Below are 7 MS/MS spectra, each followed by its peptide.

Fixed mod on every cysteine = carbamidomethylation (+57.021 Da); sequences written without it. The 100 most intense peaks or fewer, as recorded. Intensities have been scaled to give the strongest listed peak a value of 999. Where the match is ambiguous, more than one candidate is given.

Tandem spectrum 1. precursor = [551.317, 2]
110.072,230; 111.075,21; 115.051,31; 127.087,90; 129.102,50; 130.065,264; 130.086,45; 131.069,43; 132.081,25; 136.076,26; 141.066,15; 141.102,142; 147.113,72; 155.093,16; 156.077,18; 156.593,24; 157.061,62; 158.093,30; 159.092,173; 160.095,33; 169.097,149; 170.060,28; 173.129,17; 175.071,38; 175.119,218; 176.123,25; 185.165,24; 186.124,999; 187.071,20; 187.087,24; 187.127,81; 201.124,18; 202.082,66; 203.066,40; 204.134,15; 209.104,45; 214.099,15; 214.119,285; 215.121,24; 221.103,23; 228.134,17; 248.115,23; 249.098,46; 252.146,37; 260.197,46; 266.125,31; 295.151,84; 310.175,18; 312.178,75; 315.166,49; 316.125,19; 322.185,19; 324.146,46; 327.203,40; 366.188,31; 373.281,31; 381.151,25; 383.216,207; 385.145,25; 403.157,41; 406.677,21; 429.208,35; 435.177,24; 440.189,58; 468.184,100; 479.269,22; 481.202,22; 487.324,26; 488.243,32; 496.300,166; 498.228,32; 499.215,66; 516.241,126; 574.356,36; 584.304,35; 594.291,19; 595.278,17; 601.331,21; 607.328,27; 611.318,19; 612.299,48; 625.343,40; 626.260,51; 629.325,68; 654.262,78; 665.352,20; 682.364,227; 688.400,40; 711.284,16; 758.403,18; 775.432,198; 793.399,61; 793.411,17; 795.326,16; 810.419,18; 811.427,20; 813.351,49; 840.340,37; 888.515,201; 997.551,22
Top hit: NVISNSNLIK
Conf.: 99%
Precursor neutral mass: 1100.619 Da
Ion assignments: {"129.102": "y1-H2O+", "130.086": "y1-NH3+", "147.113": "y1+", "186.124": "a2+", "187.127": "a2+ M+1", "214.119": "b2+", "215.121": "b2+ M+1", "260.197": "y2+", "310.175": "b3-NH3+", "315.166": "int ISN", "316.125": "int NSN", "327.203": "b3+", "373.281": "y3+", "403.157": "int SNSN", "429.208": "int NSNL", "487.324": "y4+", "574.356": "y5+", "688.400": "y6+", "758.403": "y7-NH3+", "775.432": "y7+", "888.515": "y8+"}

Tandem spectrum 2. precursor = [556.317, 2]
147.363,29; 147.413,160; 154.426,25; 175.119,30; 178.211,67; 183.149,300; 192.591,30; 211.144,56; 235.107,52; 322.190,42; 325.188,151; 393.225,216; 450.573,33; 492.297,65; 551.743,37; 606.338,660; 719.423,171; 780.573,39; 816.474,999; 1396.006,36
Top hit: [Gln->pyro-Glu]-QALPINVAFR
Conf.: 99%
Precursor neutral mass: 1110.619 Da
Ion assignments: {"175.119": "y1+", "183.149": "int LP-CO", "211.144": "int LP", "322.190": "y2+", "325.188": "int PIN", "393.225": "y3+", "492.297": "y4+", "606.338": "y5+", "719.423": "b7+", "816.474": "y7+"}

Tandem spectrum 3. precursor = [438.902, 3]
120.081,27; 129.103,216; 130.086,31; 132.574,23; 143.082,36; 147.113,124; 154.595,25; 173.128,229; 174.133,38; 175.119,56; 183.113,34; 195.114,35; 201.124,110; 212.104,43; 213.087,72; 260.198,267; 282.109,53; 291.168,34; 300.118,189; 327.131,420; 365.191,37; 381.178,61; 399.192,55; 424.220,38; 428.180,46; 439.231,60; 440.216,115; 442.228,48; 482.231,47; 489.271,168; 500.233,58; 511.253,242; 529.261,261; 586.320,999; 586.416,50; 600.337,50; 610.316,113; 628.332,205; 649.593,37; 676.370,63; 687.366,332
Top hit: KTPDSVTPNDLK
Conf.: 99%
Precursor neutral mass: 1313.684 Da
Ion assignments: {"129.103": "y1-H2O+", "130.086": "y1-NH3+", "147.113": "y1+", "173.128": "int VT-CO", "174.133": "int VT-CO M+1", "183.113": "int VT-H2O", "201.124": "int VT", "212.104": "int PN", "213.087": "int PD", "260.198": "y2+", "282.109": "int PDS-H2O", "300.118": "int PDS", "327.131": "int PND", "365.191": "b7++", "424.220": "b4-H2O+", "428.180": "int TPND", "440.216": "int PNDL", "442.228": "b4+", "489.271": "y4+", "500.233": "int PDSVT", "511.253": "b5-H2O+", "529.261": "b5+", "586.320": "y5+", "600.337": "a6+", "610.316": "b6-H2O+", "628.332": "b6+", "687.366": "y6+"}

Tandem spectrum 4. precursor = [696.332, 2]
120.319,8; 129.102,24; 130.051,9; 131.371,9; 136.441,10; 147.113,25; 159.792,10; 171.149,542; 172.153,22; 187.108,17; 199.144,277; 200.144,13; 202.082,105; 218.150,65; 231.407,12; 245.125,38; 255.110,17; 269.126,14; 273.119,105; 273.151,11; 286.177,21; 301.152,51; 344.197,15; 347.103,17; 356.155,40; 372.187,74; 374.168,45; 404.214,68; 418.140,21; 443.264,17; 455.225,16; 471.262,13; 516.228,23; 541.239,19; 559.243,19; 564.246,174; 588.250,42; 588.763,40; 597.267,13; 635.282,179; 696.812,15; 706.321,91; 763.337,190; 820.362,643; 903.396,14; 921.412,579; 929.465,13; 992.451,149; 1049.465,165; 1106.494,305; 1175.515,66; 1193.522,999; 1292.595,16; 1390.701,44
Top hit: VVSGGATGGAACGEAK
Conf.: 99%
Precursor neutral mass: 1390.649 Da
Ion assignments: {"129.102": "y1-H2O+", "147.113": "y1+", "171.149": "a2+", "172.153": "a2+ M+1", "187.108": "int VS", "199.144": "b2+", "202.082": "int SGG", "218.150": "y2+", "273.119": "int SGGA", "286.177": "b3+", "301.152": "int VSGG", "347.103": "int CGE", "404.214": "y4+", "418.140": "int ACGE", "443.264": "a6+", "471.262": "b6+", "516.228": "y12-H2O++", "564.246": "y5+", "597.267": "y14++", "635.282": "y6+", "706.321": "y7+", "763.337": "y8+", "820.362": "y9+", "903.396": "y10-H2O+", "921.412": "y10+", "992.451": "y11+", "1049.465": "y12+", "1106.494": "y13+", "1175.515": "y14-H2O+", "1193.522": "y14+", "1292.595": "y15+"}

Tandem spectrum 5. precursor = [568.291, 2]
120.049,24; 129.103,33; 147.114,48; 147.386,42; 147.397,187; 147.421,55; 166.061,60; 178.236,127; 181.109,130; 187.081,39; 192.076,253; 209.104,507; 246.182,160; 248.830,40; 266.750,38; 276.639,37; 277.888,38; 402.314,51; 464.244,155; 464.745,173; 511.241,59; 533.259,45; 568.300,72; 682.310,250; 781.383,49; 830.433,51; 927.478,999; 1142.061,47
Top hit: AHPPTVGDDVK
Conf.: 99%
Precursor neutral mass: 1134.567 Da
Ion assignments: {"129.103": "y1-H2O+", "147.114": "y1+", "181.109": "a2+", "209.104": "b2+", "246.182": "y2+", "464.244": "y9++", "464.745": "y9++ M+1", "533.259": "y5+", "830.433": "y8+", "927.478": "y9+"}

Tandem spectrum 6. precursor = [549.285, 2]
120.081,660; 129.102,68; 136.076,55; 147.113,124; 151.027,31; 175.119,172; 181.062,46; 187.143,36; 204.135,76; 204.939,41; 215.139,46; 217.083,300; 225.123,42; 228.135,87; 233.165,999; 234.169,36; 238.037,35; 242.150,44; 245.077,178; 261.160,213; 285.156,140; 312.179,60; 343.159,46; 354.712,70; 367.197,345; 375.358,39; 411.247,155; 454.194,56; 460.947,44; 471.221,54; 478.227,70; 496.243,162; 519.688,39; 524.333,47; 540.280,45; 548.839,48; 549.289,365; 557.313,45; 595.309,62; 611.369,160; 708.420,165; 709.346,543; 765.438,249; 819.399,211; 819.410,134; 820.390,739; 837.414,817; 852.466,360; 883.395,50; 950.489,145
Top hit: FLQNVEYGK
Conf.: 99%
Precursor neutral mass: 1096.555 Da
Ion assignments: {"120.081": "imm. F", "129.102": "y1-H2O+", "136.076": "imm. Y", "147.113": "y1+", "204.135": "y2+", "233.165": "a2+", "234.169": "a2+ M+1", "242.150": "int LQ", "261.160": "b2+", "343.159": "int NVE", "367.197": "y3+", "471.221": "int QNVE", "478.227": "y4-H2O+", "496.243": "y4+", "540.280": "parent-H2O++", "549.289": "parent++", "595.309": "y5+", "709.346": "y6+", "819.399": "y7-H2O+", "820.390": "y7-NH3+", "837.414": "y7+", "950.489": "y8+"}

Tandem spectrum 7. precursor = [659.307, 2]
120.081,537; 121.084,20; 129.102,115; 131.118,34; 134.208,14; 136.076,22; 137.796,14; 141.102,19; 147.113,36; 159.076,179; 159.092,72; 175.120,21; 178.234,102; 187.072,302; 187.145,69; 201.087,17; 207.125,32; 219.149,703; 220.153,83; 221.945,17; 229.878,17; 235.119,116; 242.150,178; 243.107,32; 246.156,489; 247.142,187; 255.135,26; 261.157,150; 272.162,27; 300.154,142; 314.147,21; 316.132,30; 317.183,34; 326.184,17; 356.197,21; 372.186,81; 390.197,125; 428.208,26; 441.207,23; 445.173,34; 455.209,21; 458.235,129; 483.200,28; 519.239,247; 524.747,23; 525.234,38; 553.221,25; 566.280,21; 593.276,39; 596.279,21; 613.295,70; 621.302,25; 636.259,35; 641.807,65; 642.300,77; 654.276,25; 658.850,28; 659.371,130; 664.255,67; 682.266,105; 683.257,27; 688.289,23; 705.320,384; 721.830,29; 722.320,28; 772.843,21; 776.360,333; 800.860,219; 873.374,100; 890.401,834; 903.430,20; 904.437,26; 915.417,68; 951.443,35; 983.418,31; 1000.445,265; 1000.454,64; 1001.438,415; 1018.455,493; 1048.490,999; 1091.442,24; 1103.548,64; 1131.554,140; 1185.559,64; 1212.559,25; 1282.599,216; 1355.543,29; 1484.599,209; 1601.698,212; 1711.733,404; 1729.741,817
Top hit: DALQNAWEENK
Conf.: 99%
Precursor neutral mass: 1316.599 Da
Ion assignments: {"129.102": "y1-H2O+", "147.113": "y1+", "159.076": "a2+", "159.092": "imm. W", "187.072": "b2+", "261.157": "y2+", "272.162": "a3+", "300.154": "b3+", "314.147": "int QNA", "372.186": "y3-H2O+", "390.197": "y3+", "428.208": "b4+", "445.173": "int WEE", "519.239": "y4+", "525.234": "b5-NH3+", "566.280": "y9++", "593.276": "y10-NH3++", "596.279": "b6-NH3+", "613.295": "b6+", "688.289": "y5-NH3+", "705.320": "y5+", "776.360": "y6+", "873.374": "y7-NH3+", "890.401": "y7+", "1000.445": "y8-H2O+", "1001.438": "y8-NH3+", "1018.455": "y8+", "1131.554": "y9+", "1185.559": "y10-NH3+"}

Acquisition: Species listed for the study: Spodoptera frugiperda and Trichoplusia ni. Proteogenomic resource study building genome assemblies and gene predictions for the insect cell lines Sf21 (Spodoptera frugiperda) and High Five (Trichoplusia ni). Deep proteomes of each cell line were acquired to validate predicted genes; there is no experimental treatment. Proteolysis was carried out with trypsin. The peak lists were processed by MaxQuant, which moves fragments of known charge to their 1+ m/z.